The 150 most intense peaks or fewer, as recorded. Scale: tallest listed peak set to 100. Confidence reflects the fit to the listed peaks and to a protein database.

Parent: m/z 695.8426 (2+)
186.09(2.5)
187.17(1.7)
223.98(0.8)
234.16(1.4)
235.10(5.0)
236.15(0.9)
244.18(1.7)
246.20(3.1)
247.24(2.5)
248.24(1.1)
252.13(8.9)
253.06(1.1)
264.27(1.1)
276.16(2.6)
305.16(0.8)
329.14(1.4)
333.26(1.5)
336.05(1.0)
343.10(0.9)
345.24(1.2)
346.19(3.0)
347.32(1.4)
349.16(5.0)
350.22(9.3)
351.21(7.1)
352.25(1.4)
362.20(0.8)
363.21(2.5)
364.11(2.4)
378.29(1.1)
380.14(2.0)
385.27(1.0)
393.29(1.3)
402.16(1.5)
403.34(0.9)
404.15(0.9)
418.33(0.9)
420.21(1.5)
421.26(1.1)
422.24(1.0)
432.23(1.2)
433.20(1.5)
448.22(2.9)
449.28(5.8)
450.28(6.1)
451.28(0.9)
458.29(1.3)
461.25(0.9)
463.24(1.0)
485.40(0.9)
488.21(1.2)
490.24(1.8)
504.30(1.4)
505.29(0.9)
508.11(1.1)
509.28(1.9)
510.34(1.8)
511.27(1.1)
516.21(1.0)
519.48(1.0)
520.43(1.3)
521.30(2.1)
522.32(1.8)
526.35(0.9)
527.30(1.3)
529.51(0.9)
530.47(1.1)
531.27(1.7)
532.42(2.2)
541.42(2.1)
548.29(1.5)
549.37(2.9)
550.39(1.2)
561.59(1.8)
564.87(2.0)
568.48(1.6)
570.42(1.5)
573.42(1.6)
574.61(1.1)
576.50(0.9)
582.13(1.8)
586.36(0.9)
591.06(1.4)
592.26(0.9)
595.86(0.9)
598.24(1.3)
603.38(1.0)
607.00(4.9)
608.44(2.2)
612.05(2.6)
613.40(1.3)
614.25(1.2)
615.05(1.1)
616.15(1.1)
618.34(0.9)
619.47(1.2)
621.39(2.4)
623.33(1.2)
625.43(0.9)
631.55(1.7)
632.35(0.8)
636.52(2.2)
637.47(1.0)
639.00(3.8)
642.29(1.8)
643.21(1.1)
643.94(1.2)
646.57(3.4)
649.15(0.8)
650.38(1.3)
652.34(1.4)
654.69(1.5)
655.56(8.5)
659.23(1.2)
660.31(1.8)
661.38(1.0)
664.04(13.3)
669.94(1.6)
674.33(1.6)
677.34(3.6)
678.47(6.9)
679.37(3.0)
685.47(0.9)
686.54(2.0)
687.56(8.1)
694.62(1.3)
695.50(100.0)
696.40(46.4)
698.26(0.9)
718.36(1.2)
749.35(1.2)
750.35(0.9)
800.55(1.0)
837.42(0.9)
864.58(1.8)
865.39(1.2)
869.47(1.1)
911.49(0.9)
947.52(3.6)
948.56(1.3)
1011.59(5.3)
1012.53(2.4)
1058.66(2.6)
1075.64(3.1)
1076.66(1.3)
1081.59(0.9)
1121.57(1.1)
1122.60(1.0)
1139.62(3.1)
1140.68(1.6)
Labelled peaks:
234.16 → b2-H2O
235.10 → b2-NH3
246.20 → y2
252.13 → b2
362.20 → b3-H2O
363.21 → b3-NH3
380.14 → b3
393.29 → y3
509.28 → b4-H2O
527.30 → b4
603.38 → y5-H2O
621.39 → y5
642.29 → b5
749.35 → y6
864.58 → y7
865.39 → y7 13C
869.47 → b7
1011.59 → y8
1012.53 → y8 13C
1139.62 → y9
1140.68 → y9 13C
Interpretation: NHQFDKVEM[Oxidation]VK
Confidence: 99%
Calculated monoisotopic mass: 1389.6711 Da | Precursor error: -0.3 ppm | Cleavages seen: 8 of 10 | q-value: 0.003 | Measured neutral mass: 1389.671 Da

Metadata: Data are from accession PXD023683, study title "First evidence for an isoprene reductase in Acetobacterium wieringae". Recorded for this sample: organism: enrichment culture (Acetobacterium wieringae and Comamonas sp.); material: cells; medium: H2/bicarbonate minimal medium; treatment: isoprene; time: 10 days. Proteins were proteolysed with trypsin. Run on Orbitrap Fusion Lumos, fragmented with HCD. Fragment masses are of low resolution, good to about 0.5 m/z.